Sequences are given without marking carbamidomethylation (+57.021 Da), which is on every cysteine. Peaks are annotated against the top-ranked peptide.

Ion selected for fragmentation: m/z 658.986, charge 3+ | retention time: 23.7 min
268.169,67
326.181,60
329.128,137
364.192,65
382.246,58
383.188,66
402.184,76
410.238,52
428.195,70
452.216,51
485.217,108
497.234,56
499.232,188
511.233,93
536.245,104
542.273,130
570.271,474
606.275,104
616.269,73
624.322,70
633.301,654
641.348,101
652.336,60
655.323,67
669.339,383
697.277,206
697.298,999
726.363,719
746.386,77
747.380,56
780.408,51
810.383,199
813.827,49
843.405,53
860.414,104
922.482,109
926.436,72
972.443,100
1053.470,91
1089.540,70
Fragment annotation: y3 +YM[+15.9949]R = 485.22 | y5 +PD = 697.30 | y6 +L = 810.38 | y8 +EN = 1053.47 | b3 +CPA = 329.13 | b4 +V = 428.20 | b5 +A = 499.23 | b6 +A = 570.27 | b7 +V = 669.34 | b8 +G = 726.36 | b10 +PV = 922.48 | y4-CH4SO = 536.25 | y5-CH4SO = 633.30 | y6-CH4SO = 746.39 | a6 = 542.27 | a7 = 641.35 | int. PAVAA = 410.24
Leading candidate: CPAVAAVGPVENLPDYM[+15.9949]R, probability 99%
Mods: oxidation on M17
Monoisotopic mass: 1973.9339 Da
Share of listed intensity explained: 73%
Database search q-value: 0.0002
Neutral mass: 1973.936 Da
Stretches of unproven order: C1-A3, P9-V10, E11-N12, P14-D15, Y16-R18

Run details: Enzyme used for proteolysis: trypsin. Spectra from timsTOF Pro.